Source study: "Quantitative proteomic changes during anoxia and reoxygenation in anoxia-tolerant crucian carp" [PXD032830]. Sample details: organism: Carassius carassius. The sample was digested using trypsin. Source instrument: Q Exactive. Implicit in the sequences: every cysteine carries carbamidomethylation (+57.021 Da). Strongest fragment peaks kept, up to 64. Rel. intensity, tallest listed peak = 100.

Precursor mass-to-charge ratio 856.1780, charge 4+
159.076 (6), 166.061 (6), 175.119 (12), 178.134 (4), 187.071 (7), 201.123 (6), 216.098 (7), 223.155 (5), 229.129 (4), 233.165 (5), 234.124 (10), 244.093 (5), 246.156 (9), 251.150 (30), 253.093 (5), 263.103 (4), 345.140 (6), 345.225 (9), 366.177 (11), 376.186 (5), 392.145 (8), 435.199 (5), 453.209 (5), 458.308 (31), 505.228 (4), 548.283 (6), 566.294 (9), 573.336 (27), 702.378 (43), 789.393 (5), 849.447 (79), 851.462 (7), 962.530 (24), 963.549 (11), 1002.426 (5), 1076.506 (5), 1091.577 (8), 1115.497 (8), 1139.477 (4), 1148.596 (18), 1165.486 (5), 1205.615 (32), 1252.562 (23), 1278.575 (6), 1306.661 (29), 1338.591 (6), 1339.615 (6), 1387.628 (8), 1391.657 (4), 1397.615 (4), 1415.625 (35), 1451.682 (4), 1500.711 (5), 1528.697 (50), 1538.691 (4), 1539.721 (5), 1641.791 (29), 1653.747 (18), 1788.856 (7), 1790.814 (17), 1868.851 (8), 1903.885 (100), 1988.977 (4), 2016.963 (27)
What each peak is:
y1 +R	175.119
y2 +A	246.156
y3 +V	345.225
y4 +I	458.308
y5 +D	573.336
y6 +E	702.378
y7 +F	849.447
y8 +L	962.530
y9 +E	1091.577
y10 +G	1148.596
y11 +G	1205.615
y12 +T	1306.661
b2 +LH	251.150
b3 +D	366.177
b4 +S	453.209
b5 +I	566.294
b10	1115.497
b11 +H	1252.562
b12 +Y	1415.625
b13 +L	1528.697
b14 +L	1641.791
b15 +F	1788.856
b16 +D	1903.885
b17 +L	2016.963
y2-NH3	229.129
b4-H2O	435.199
b5-H2O	548.283
b12-H2O	1397.615
a2	223.155
a12	1387.628
a13	1500.711
a17	1988.977
int. TG	159.076
int. EG	187.071
int. SI	201.123
int. TGG	216.098
int. GGE	244.093
int. HD	253.093
int. FD	263.103
int. TGGE	345.140
int. LFD	376.186
int. FED	392.145
int. LFED	505.228
Best match: LHDSISEEGFHYLLFDLVTGGELFEDIVAR
Estimated confidence: favoured
Alternative assignments: LHDSISEEGFHYLIFDLVTGGELFEDIVAR [outside chance]
Leucine and isoleucine cannot be told apart here.
Measured neutral mass: 3420.683 Da